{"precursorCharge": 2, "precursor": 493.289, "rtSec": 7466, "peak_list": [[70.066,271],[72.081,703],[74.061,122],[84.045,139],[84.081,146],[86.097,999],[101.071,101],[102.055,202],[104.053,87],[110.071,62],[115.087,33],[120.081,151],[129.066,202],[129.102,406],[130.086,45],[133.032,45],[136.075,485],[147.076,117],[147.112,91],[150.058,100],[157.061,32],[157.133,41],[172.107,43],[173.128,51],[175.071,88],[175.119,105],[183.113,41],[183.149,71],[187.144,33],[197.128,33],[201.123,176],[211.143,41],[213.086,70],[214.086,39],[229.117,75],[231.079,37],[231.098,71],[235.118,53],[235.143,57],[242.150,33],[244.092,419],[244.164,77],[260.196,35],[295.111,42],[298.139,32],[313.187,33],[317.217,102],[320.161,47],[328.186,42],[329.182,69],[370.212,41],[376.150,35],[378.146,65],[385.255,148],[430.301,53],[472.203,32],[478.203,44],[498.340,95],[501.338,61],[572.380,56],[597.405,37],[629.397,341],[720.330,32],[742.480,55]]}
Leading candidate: AGDLGAALGLK (0.99)
Modified residues: none; Matched intensity: 41%; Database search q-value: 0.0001; Measured neutral mass: 984.563 Da; Order taken from the database: A1-G2
Annotation: 147.112 (y1), 260.196 (y2), 317.217 (y3), 430.301 (y4), 501.338 (y5), 572.380 (y6), 629.397 (y7), 742.480 (y8), 129.066 (b2), 244.092 (b3), 129.102 (y1-H2O), 130.086 (y1-NH3), 101.071 (a2), 242.150 (int(LGA)), 313.187 (int(LGAA)), 84.081 (imm(K-NH3)), 86.097 (imm(L/I))

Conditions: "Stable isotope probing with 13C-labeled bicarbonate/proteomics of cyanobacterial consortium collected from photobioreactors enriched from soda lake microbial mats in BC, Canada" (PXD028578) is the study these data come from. Experimental condition: organism: cyanobacterial consortium (Candidatus Phormidium alkaliphilum with heterotrophic bacteria); material: cell pellet; treatment: 13C-bicarbonate (2% 13C); setting: stirred photobioreactor, 16:8 h light:dark. enzyme=trypsin. Acquisition: HCD on Q Exactive.